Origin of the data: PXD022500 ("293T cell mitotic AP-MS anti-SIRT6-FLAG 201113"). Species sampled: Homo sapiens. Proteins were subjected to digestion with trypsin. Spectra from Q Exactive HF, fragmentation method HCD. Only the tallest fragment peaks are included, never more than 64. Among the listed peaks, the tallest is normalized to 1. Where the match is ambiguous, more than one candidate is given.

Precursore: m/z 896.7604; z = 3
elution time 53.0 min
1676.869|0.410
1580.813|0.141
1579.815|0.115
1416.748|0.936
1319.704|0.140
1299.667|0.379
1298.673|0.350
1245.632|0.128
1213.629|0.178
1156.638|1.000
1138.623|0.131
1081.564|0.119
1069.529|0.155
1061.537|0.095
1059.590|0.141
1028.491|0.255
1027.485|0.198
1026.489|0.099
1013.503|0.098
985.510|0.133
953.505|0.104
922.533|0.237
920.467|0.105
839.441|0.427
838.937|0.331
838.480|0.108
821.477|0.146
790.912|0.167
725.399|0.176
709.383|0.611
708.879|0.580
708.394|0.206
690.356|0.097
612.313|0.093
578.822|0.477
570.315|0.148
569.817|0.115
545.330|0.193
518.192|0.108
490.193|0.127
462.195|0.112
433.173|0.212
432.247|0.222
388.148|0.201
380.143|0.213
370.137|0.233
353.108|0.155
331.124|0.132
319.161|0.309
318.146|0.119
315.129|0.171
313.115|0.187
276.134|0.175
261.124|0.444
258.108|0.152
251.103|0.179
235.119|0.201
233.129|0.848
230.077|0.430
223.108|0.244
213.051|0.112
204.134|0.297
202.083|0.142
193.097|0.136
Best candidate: NDTGFQEGYPYPYPHTLYLLDK(cam), 0.65; alternatively NDTGFQEGYPYPYPHTLYLLD(cam)K, 0.10
Precursor neutral mass: 2687.259 Da
Marked peaks for the first candidate:
- a2, 202.083
- y1, 204.134
- b2-NH3, 213.051
- b2, 230.077
- internal YP-CO, 233.129
- internal PH, 235.119
- internal QE, 258.108
- internal YP, 261.124
- internal FQ, 276.134
- b3-H2O, 313.115
- internal QEG, 315.129
- internal GYP, 318.146
- y2, 319.161
- b3, 331.124
- b4-H2O, 370.137
- b4, 388.148
- y3, 432.247
- internal GFQE, 462.195
- b5-NH3, 518.192
- y4, 545.330
- y9-H2O^2, 569.817
- y9-H2O^2 isotope, 570.315
- y9^2, 578.822
- internal PHTLY, 612.313
- y5, 708.394
- y11^2, 708.879
- y11^2 isotope, 709.383
- internal PHTLYL, 725.399
- y6, 821.477
- y13^2, 838.937
- y13^2 isotope, 839.441
- y14^2, 920.467
- y7, 922.533
- y16^2, 1013.503
- y8, 1059.590
- y9-H2O, 1138.623
- y9, 1156.638
- y10, 1319.704
- y11, 1416.748
- y12, 1579.815
- y12 isotope, 1580.813
- y13, 1676.869